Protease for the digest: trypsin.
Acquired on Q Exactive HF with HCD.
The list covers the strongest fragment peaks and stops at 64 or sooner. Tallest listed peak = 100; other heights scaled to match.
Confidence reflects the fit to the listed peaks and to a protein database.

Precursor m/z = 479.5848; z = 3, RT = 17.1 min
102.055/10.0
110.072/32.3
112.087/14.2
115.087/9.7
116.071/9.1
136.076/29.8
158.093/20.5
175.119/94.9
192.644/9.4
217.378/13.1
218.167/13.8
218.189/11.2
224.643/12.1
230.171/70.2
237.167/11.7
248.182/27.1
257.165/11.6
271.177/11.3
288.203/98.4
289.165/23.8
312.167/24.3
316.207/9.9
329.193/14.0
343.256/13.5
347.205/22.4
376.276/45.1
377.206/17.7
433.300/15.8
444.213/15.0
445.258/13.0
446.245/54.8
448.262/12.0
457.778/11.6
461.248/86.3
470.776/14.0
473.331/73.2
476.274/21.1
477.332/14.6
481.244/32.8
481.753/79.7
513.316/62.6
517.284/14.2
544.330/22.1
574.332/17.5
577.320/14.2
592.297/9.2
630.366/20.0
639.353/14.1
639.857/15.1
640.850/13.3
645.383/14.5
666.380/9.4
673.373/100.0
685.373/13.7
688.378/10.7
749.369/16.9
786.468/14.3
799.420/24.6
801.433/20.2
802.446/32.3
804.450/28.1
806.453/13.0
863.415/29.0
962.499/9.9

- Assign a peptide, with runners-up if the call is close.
  (tmt)-M(ox)VTGDNINTAR
ID confidence: confident, 99%

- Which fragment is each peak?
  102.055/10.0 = ?
110.072/32.3 = ?
112.087/14.2 = immonium R-NH3
115.087/9.7 = ?
116.071/9.1 = ?
136.076/29.8 = ?
158.093/20.5 = y1-NH3
175.119/94.9 = y1
192.644/9.4 = ?
217.378/13.1 = ?
218.167/13.8 = ?
218.189/11.2 = ?
224.643/12.1 = ?
230.171/70.2 = cleaved tag
237.167/11.7 = ?
248.182/27.1 = ?
257.165/11.6 = ?
271.177/11.3 = ?
288.203/98.4 = ?
289.165/23.8 = ?
312.167/24.3 = ?
316.207/9.9 = ?
329.193/14.0 = y3-H2O
343.256/13.5 = ?
347.205/22.4 = y3
376.276/45.1 = ?
377.206/17.7 = b1
433.300/15.8 = ?
444.213/15.0 = ?
445.258/13.0 = ?
446.245/54.8 = ?
448.262/12.0 = ?
457.778/11.6 = ?
461.248/86.3 = y4
470.776/14.0 = ?
473.331/73.2 = ?
476.274/21.1 = b2
477.332/14.6 = ?
481.244/32.8 = y9++
481.753/79.7 = ?
513.316/62.6 = ?
517.284/14.2 = ?
544.330/22.1 = ?
574.332/17.5 = y5
577.320/14.2 = b3
592.297/9.2 = ?
630.366/20.0 = ?
639.353/14.1 = ?
639.857/15.1 = ?
640.850/13.3 = ?
645.383/14.5 = ?
666.380/9.4 = ?
673.373/100.0 = ?
685.373/13.7 = b5-CH4SO
688.378/10.7 = y6
749.369/16.9 = b5
786.468/14.3 = ?
799.420/24.6 = b6-CH4SO
801.433/20.2 = ?
802.446/32.3 = ?
804.450/28.1 = ?
806.453/13.0 = ?
863.415/29.0 = b6
962.499/9.9 = ?

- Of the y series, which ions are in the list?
  y1, y3, y4, y5, y6 and y9.

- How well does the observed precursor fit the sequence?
  m/z (calc) = 479.5837; error = +2.3 ppm.